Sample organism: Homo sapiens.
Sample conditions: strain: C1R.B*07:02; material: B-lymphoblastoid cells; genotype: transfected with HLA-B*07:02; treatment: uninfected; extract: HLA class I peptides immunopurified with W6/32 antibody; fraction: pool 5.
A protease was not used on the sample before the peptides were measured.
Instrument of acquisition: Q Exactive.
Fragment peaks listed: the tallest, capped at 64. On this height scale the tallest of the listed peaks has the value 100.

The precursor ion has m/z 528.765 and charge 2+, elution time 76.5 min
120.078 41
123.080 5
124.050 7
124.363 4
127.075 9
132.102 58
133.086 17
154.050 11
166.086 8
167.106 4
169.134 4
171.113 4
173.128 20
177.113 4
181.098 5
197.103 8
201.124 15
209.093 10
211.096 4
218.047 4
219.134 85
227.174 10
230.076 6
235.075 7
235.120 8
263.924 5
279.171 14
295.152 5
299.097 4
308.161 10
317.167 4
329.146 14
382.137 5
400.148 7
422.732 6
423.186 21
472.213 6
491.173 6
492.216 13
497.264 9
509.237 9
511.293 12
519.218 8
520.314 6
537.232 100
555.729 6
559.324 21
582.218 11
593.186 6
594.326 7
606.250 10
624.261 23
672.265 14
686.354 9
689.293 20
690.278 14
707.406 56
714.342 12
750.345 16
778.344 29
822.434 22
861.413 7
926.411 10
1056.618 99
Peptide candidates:
- (-17.03)-QPVDNSTISL | 99%
Molecular formula: C45H73N11O18
Calculated monoisotopic mass: 1055.5135 Da
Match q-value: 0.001
Protein match: Calponin-3 (CNN3, Q15417)
Protein positions: 236-245
Taxon: Homo sapiens
Neutral mass: 1055.515 Da
Residues the ladder does not order: Q1-P2, T7-I8
Fragment matches:
132.102 → y1
181.098 → a2
201.124 → y2-H2O
209.093 → b2
219.134 → y2
308.161 → b3
329.146 → internal VDN
423.186 → b4
509.237 → a5
519.218 → b5-H2O
537.232 → b5
606.250 → b6-H2O
624.261 → b6